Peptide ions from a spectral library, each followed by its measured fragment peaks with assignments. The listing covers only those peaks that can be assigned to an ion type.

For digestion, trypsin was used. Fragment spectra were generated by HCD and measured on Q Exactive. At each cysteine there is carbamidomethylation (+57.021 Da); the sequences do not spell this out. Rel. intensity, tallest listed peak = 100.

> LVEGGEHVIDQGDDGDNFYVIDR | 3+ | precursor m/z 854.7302
ion 101.071: 5.9 <Imm-Q>
ion 110.071: 5.7 <Imm-H>
ion 120.081: 10.0 <Imm-F>
ion 136.076: 7.3 <Imm-Y>
ion 175.119: 27.3 <y1>
ion 185.165: 100.0 <a2>
ion 213.160: 48.2 <b2>
ion 290.147: 19.7 <y2>
ion 350.219: 14.5 <int(HVI)>
ion 403.231: 35.4 <y3>
ion 502.300: 38.2 <y4>
ion 665.364: 52.7 <y5>
ion 722.337: 14.6 <b7>
ion 812.430: 22.6 <y6>
ion 821.420: 17.2 <b8>
ion 926.476: 22.6 <y7>
ion 934.507: 14.3 <b9>
ion 949.407: 6.5 <b18(2+)>
ion 1041.502: 9.6 <y8>
ion 1049.521: 13.7 <b10>
ion 1098.521: 22.3 <y9>
ion 1111.012: 7.9 <y20(2+)>
ion 1166.522: 11.7 <y21-18(2+)>
ion 1167.011: 18.3 <y21-17(2+)>
ion 1175.521: 19.8 <y21(2+)>
ion 1213.548: 14.3 <y10>
ion 1385.594: 14.0 <y12>
ion 1628.683: 7.3 <y14>
ion 1741.779: 6.5 <y15>
Reliability: 0.99

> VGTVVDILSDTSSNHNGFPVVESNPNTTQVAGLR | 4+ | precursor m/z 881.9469
ion 101.072: 11.1 <Imm-Q>
ion 102.056: 11.4 <Imm-E>
ion 110.072: 26.6 <Imm-H>
ion 120.081: 36.1 <Imm-F>
ion 129.103: 15.4 <a2>
ion 169.134: 13.5 <int(PV-28)>
ion 173.129: 13.0 <int(TV-28)>
ion 175.120: 22.9 <y1>
ion 197.129: 15.6 <int(PV)>
ion 201.124: 21.3 <int(TV)>
ion 212.104: 19.4 <int(NP)>
ion 229.118: 19.8 <int(DI)>
ion 240.134: 22.3 <b3-18>
ion 258.146: 20.9 <b3>
ion 296.198: 11.9 <int(PVV)>
ion 329.220: 12.6 <a4>
ion 339.204: 24.9 <b4-18>
ion 345.226: 16.8 <y3>
ion 357.215: 22.6 <b4>
ion 416.263: 27.3 <y4>
ion 425.240: 11.8 <int(PVVE)>
ion 456.283: 11.4 <b5>
ion 515.330: 22.3 <y5>
ion 519.790: 16.7 <y10-18(2+)>
ion 520.286: 22.0 <y10-17(2+)>
ion 528.795: 65.8 <y10(2+)>
ion 571.313: 12.4 <b6>
ion 643.395: 20.9 <y6>
ion 684.392: 11.2 <b7>
ion 744.447: 22.4 <y7>
ion 845.496: 25.0 <y8>
ion 922.446: 20.7 <b18(2+)>
ion 959.531: 21.5 <y9>
ion 1020.511: 13.9 <b20(2+)>
ion 1039.552: 18.4 <y10-17>
ion 1056.584: 100.0 <y10>
ion 1257.663: 19.6 <y12>
Reliability: 0.99

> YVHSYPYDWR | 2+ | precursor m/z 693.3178
ion 110.072: 65.3 <Imm-H>
ion 136.076: 19.2 <Imm-Y>
ion 175.119: 11.7 <y1>
ion 207.088: 2.2 <int(HS-18)>
ion 225.099: 19.9 <int(HS)>
ion 235.144: 19.0 <a2>
ion 237.135: 5.1 <int(VH)>
ion 344.172: 2.6 <y2-17>
ion 361.199: 100.0 <y2>
ion 376.152: 1.7 <int(PYD)>
ion 382.187: 7.7 <b3-18>
ion 388.162: 8.5 <int(HSY)>
ion 400.200: 27.8 <b3>
ion 469.221: 6.3 <b4-18>
ion 487.231: 8.9 <b4>
ion 539.218: 1.8 <int(YPYD)>
ion 553.246: 18.7 <y8-18(2+)>
ion 562.253: 35.3 <y8(2+)>
ion 602.788: 1.7 <y9-18(2+)>
ion 622.298: 2.2 <a5>
ion 632.284: 9.6 <b5-18>
ion 650.292: 5.6 <b5>
ion 719.312: 2.2 <y5-17>
ion 736.341: 42.1 <y5>
ion 899.406: 25.8 <y6>
ion 910.420: 1.9 <b7>
ion 986.438: 57.7 <y7>
ion 1025.432: 5.1 <b8>
ion 1106.480: 1.9 <y8-17>
ion 1123.499: 19.0 <y8>
Reliability: 0.99

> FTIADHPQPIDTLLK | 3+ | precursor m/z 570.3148
ion 110.072: 13.6 <Imm-H>
ion 120.081: 100.0 <Imm-F>
ion 129.103: 10.5 <y1-18>
ion 130.087: 7.8 <y1-17>
ion 147.113: 17.9 <y1>
ion 187.145: 7.6 <y3(2+)>
ion 197.128: 2.6 <int(TI-18)>
ion 215.139: 3.5 <int(TI)>
ion 221.129: 37.5 <a2>
ion 225.098: 3.5 <int(DH-28)>
ion 226.119: 8.5 <int(PQ)>
ion 229.119: 1.5 <int(ID)>
ion 231.114: 7.3 <b2-18>
ion 249.124: 18.0 <b2>
ion 253.093: 4.2 <int(DH)>
ion 260.197: 11.5 <y2>
ion 324.131: 7.5 <int(ADH)>
ion 437.216: 7.8 <int(IADH)>
ion 474.330: 8.7 <y4>
ion 512.807: 3.1 <y9(2+)>
ion 572.331: 1.5 <y5-17>
ion 581.334: 6.2 <y10(2+)>
ion 589.358: 2.8 <y5>
ion 638.852: 3.5 <y11(2+)>
ion 674.365: 18.6 <y12(2+)>
ion 730.911: 28.2 <y13(2+)>
ion 781.436: 18.8 <y14(2+)>
ion 799.494: 18.3 <y7>
ion 1024.605: 27.9 <y9>
Reliability: 0.99

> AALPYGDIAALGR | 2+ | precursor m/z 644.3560
ion 115.087: 4.9 <a2>
ion 136.076: 7.0 <Imm-Y>
ion 143.082: 15.2 <b2>
ion 175.119: 9.6 <y1>
ion 183.150: 2.9 <int(LP-28)>
ion 185.129: 1.3 <int(AL)>
ion 211.144: 8.5 <int(LP)>
ion 232.141: 5.5 <y2>
ion 233.129: 37.8 <int(PY-28)>
ion 256.166: 8.4 <b3>
ion 261.124: 14.6 <int(PY)>
ion 318.148: 4.0 <int(PYG)>
ion 345.224: 4.1 <y3>
ion 353.221: 1.3 <b4>
ion 416.262: 7.4 <y4>
ion 433.173: 12.3 <int(PYGD)>
ion 468.250: 1.2 <y9(2+)>
ion 470.276: 2.2 <y5-17>
ion 487.300: 20.1 <y5>
ion 516.778: 74.9 <y10(2+)>
ion 546.258: 4.2 <int(PYGDI)>
ion 573.321: 9.3 <y11(2+)>
ion 600.383: 22.9 <y6>
ion 617.293: 2.3 <int(PYGDIA)>
ion 715.411: 9.0 <y7>
ion 772.432: 64.8 <y8>
ion 935.496: 48.7 <y9>
ion 943.493: 3.4 <b10>
ion 1014.536: 2.9 <y10-18>
ion 1032.550: 100.0 <y10>
Reliability: 0.99

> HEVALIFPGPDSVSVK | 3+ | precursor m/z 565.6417
ion 110.072: 16.2 <Imm-H>
ion 120.081: 100.0 <Imm-F>
ion 127.087: 3.9 <int(PG-28)>
ion 129.103: 12.6 <y1-18>
ion 130.087: 7.3 <y1-17>
ion 147.113: 15.5 <y1>
ion 155.081: 9.2 <int(PG)>
ion 201.124: 13.8 <int(EV-28)>
ion 229.119: 3.8 <int(EV)>
ion 267.109: 9.7 <b2>
ion 366.198: 7.2 <y7(2+)>
ion 367.162: 6.9 <int(PGPD)>
ion 437.215: 12.5 <b4>
ion 443.239: 41.8 <y9(2+)>
ion 519.314: 8.1 <y5>
ion 522.305: 8.0 <a5>
ion 550.300: 44.5 <b5>
ion 663.384: 40.0 <b6>
ion 731.392: 17.7 <y7>
ion 788.416: 27.8 <y8>
ion 810.451: 9.3 <b7>
ion 885.469: 44.5 <y9>
Reliability: 0.99